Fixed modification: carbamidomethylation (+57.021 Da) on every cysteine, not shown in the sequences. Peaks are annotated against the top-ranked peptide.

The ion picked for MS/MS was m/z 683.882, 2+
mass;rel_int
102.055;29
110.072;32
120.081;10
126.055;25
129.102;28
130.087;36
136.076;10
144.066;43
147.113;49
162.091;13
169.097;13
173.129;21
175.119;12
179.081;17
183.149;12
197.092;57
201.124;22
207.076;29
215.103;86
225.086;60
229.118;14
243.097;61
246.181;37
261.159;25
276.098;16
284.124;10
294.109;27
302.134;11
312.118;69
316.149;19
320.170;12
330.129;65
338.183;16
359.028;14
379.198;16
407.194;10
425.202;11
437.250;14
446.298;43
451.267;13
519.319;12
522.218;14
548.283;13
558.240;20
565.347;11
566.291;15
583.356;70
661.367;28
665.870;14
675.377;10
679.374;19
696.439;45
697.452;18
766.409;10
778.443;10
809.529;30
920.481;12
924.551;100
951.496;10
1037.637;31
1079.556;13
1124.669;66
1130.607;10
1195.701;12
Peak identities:
- 102.055: immonium E
- 110.072: immonium H
- 129.102: y1-18
- 130.087: y1-17
- 144.066: a1
- 147.113: y1
- 173.129: internal-SI-28
- 201.124: internal-SI
- 215.103: a2
- 225.086: b2-18
- 229.118: internal-ID
- 243.097: b2
- 246.181: y2
- 302.134: a3
- 312.118: b3-18
- 316.149: internal-SID
- 320.170: internal-LHS-18
- 330.129: b3
- 338.183: internal-LHS
- 425.202: b4-18
- 437.250: internal-HSIV
- 446.298: y4
- 451.267: internal-ILHS
- 519.319: y9^2
- 558.240: b5
- 565.347: y5-18
- 583.356: y5
- 696.439: y6
- 809.529: y7
- 924.551: y8
- 1037.637: y9
- 1124.669: y10
- 1195.701: y11
Top candidate: (+42.01)-EASIDILHSIVK, probability 0.85; none of these, probability 0.15
Modified residues: acetylation on the N-terminus
Elemental formula: C61H103N15O20
Matched intensity: 70%
Backbone bonds with an ion: 10 of 11
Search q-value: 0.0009
Protein match: 26S proteasome non-ATPase regulatory subunit 11 (PSMD11, O00231)
Protein positions: 21-32
Neutral mass: 1365.749 Da

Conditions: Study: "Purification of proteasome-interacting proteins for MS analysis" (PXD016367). Taxon: Homo sapiens. Conditions of this sample: strain: HCT116; material: cells; genotype: PSMD6-EGFP-3xFLAG knock-in (homozygous); treatment: formaldehyde cross-linking 0.2%; extract: anti-FLAG pull-down, FLAG peptide elution. Cleaved with trypsin. Spectra were recorded on Q Exactive using HCD fragmentation.